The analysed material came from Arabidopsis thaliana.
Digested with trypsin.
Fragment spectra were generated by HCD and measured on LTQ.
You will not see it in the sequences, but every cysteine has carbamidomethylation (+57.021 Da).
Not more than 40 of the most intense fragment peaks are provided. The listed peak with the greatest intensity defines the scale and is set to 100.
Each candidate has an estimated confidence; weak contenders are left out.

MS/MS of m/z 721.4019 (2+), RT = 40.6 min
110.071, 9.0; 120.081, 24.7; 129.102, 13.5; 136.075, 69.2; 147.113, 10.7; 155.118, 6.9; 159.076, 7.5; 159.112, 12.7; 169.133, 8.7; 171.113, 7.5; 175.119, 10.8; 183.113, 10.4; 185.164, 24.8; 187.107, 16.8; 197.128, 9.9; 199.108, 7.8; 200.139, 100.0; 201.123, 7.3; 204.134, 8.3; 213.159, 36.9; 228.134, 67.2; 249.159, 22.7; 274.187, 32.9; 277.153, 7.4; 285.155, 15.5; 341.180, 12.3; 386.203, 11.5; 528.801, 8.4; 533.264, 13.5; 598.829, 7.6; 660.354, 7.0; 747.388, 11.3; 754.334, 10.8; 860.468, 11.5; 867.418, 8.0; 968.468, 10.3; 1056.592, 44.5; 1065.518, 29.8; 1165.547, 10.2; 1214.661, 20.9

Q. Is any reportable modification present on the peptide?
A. Modifications to report: none.

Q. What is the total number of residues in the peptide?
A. It has 14 residues.

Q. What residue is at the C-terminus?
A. That is lysine (K).

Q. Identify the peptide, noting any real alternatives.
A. NIGTPVLSVEDAVK, firm

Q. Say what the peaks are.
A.
147.113: y1
660.354: y6
747.388: y7
860.468: y8
1056.592: y10
528.801: y10^2+
1214.661: y12
228.134: b2
285.155: b3
386.203: b4
129.102: y1-18
598.829: y12-18^2+
200.139: a2
159.076: internal-GT
159.112: internal-SV-28
169.133: internal-PV-28
171.113: internal-IG
183.113: internal-LS-18
185.164: internal-VL-28
187.107: internal-SV
197.128: internal-PV
199.108: internal-TP
201.123: internal-LS
213.159: internal-VL